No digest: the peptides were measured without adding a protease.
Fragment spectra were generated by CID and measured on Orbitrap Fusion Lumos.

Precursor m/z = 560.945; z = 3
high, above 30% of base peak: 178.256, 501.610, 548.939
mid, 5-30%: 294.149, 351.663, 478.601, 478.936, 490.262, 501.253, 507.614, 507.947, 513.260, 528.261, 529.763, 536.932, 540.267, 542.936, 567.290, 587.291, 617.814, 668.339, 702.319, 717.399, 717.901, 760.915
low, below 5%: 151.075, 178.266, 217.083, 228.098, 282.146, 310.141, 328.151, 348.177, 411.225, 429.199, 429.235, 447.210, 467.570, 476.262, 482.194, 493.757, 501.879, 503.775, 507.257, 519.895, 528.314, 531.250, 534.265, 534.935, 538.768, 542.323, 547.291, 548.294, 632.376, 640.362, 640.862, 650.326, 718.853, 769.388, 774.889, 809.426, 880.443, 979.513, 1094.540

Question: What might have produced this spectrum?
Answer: (ac)-TTTTTFKGVDPNSRN [99%]

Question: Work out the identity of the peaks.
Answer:
mz,ion
294.149,y5^2
328.151,b3-H2O
351.663,y6^2
429.199,b4-H2O
447.210,b4
490.262,b9^2
493.757,y9^2
513.260,y14^3
538.768,b10-H2O^2
567.290,y10^2
587.291,y5
617.814,y11^2
668.339,y12^2
702.319,y6
769.388,y14^2
774.889,b14^2
880.443,b8
979.513,b9
1094.540,b10